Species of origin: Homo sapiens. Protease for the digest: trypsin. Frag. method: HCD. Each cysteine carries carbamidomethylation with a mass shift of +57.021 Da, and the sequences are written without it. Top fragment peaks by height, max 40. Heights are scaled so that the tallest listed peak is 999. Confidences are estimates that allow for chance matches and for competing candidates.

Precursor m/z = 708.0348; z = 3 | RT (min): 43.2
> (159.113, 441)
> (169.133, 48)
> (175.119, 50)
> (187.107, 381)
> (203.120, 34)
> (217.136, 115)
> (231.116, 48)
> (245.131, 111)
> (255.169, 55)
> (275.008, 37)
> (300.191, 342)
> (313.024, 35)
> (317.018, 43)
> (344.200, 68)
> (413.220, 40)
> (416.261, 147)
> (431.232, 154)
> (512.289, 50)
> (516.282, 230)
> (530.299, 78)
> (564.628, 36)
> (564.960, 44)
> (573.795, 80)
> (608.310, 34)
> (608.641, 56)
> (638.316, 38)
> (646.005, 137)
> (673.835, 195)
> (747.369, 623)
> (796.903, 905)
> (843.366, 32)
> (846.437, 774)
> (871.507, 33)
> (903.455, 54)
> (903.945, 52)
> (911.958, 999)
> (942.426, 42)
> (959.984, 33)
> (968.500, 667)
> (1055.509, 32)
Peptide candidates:
- SVIMVVFAEDKSREDQLR	firm, 99%
Elemental formula: C91H152N26O30S | Calculated monoisotopic mass: 2121.0888 Da | Error: -3.0 ppm | Share of listed intensity explained: 93% | Backbone bonds with an ion: 12 of 17 | From protein: Grainyhead-like protein 1 homolog (GRHL1, Q9NZI5) | Residues: 302-319 | Stretches of unproven order: S1-V2, S12-D15, Q16-L17
Peaks accounted for: 159.113 (a2), 175.119 (y1), 187.107 (b2), 203.120 (internal MV-CO), 217.136 (internal IM-CO), 231.116 (internal MV), 245.131 (internal IM), 300.191 (b3), 344.200 (internal VIM), 413.220 (b4-H2O), 416.261 (y3), 431.232 (b4), 512.289 (b5-H2O), 516.282 (y8^2+), 530.299 (b5), 573.795 (y9^2+), 608.310 (y15^3+), 608.641 (y15^3+ M+1), 638.316 (y10^2+), 646.005 (y16^3+), 673.835 (y11^2+), 747.369 (y12^2+), 796.903 (y13^2+), 846.437 (y14^2+), 903.455 (y7), 911.958 (y15^2+), 959.984 (y16-NH3^2+), 968.500 (y16^2+)